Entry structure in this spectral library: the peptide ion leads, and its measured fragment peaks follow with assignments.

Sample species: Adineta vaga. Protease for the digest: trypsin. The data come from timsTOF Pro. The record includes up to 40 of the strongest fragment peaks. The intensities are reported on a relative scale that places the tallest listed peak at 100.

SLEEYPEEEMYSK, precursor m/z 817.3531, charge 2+
330.166 11 b3
372.173 6
397.211 3 y3
422.154 4 int. EEY
431.215 6 a4
441.201 4 b4-H2O
459.209 22 b4
486.258 3
491.178 3
493.228 3
502.265 4
528.251 6 y4
577.251 3
588.252 6 y9 2+
594.277 13 a5
604.264 4 b5-H2O
616.226 5 int. PEEEM
622.271 13 b5
657.294 4 y5
779.295 6 int. PEEEMY
786.336 6 y6
914.372 6
962.464 6
994.415 3 y8-H2O
1012.430 100 y8
1145.566 3
1147.542 12
1175.494 21 y9
1304.533 11 y10
1401.617 3
1415.574 3 y11-H2O
1433.566 3
1433.577 10 y11
1617.771 4
1632.803 18
1633.712 7
1636.770 13
3264.295 3
4910.203 5
5000.000 4
Certainty: 99%

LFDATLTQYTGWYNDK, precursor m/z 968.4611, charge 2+
233.163 5 a2
270.108 6
376.187 27 b3
383.195 8
417.178 6
419.231 5 a4
447.226 7 b4
520.277 8 a5
530.263 16 b5-H2O
539.247 26 y4
548.275 23 b5
643.349 17 b6-H2O
661.356 22 b6
725.331 11 y5
744.396 10 b7-H2O
762.411 11 b7
782.347 35 y6
872.449 12 b8-H2O
883.396 34 y7
890.458 8 b8
1046.457 29 y8
1053.523 10 b9
1174.514 16 y9
1255.073 11
1275.566 38 y10
1389.644 7
1397.681 5 b12
1489.692 7 y12
1691.871 7
1820.867 7
1917.888 33
1935.923 81 precursor
1936.074 19
1936.978 25
1939.851 12
2902.445 68
2903.400 28
2906.619 8
4850.623 13
5000.000 100
Certainty: 99%

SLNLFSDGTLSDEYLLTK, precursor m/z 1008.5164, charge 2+
315.168 11 b3
315.177 4
400.259 9
416.214 3
428.251 17 b4
474.269 3
474.332 4 y4
530.298 7
534.259 4
547.329 4
557.308 4 b5-H2O
558.293 13 b5-NH3
575.321 21 b5
637.390 6 y5
643.340 4
662.355 7 b6
758.360 5
766.434 4 y6
777.376 6 b7
811.402 5
834.405 4 b8
881.458 5 y7
935.443 6 b9
968.496 13 y8
1014.502 4
1043.551 4
1081.579 8 y9
1239.650 8 y11
1319.662 5
1354.674 5 y12
1441.705 11 y13
1482.720 8
1588.774 10 y14
1815.908 6 y16
1939.983 3
1997.999 13
2015.070 100
2018.050 28
4032.788 3
5000.000 39
Certainty: 99%

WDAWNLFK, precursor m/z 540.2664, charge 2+
285.091 7
286.090 8
294.179 8 y2
302.117 8 b2
328.131 21
356.125 9
372.172 7
373.155 9 b3
375.208 11
389.216 9
395.137 8
425.163 11
433.169 7
455.702 14
481.730 9
487.195 38 int. DAWN
491.288 12
509.247 13
514.211 13
515.211 18
517.763 24
521.307 22 y4
532.276 19
543.203 11
556.272 8
615.302 10
633.308 8
646.257 7
656.241 9 b5-NH3
656.258 13
707.390 28 y5
742.345 8
770.329 12
771.423 8
778.423 100 y6
798.468 7
893.450 72 y7
931.435 11
943.490 9
949.458 7
Certainty: 98%